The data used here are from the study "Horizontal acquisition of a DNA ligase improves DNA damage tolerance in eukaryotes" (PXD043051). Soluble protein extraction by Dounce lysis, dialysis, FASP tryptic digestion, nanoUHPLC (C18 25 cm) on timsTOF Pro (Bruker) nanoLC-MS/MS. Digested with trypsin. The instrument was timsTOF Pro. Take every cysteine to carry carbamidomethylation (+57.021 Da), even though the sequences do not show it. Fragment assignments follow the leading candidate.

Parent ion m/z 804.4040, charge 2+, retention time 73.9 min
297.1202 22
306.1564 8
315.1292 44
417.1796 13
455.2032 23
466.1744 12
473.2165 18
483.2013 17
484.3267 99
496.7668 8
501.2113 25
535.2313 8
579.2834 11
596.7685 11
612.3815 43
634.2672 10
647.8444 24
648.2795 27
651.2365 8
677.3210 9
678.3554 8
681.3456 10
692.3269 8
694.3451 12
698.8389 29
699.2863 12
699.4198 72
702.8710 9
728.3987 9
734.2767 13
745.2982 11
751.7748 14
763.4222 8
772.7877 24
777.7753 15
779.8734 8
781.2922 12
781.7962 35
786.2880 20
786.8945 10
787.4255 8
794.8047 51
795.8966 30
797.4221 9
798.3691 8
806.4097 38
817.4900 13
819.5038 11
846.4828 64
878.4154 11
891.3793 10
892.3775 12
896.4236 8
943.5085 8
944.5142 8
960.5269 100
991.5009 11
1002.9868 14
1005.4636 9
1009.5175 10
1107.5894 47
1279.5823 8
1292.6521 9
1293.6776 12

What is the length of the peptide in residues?
It contains 13 residues.

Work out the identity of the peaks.
y4 at 484.3267, y5 at 612.3815, y6 at 699.4198, y7 at 846.4828, y8 at 960.5269, y9 at 1107.5894, y10 at 1293.6776, b3 at 315.1292, b4 at 501.2113, b5 at 648.2795, y8-NH3 at 943.5085, b3-H2O at 297.1202, b4-H2O at 483.2013, b6-NH3 at 745.2982, b7-H2O at 891.3793, b7-NH3 at 892.3775, a4 at 473.2165, precursor-NH3 2+ at 795.8966, y8-NH3 isotope at 944.5142

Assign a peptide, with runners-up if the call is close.
EGQWFNFSQPIVR
Confidence: 99%

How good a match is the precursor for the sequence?
The error is +2.6 ppm relative to the theoretical m/z of 804.4019.

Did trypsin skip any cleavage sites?
It has none.

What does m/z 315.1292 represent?
The identity of the m/z 315.1292 peak is b3: the first 3 residues (EGQ), charge 1+.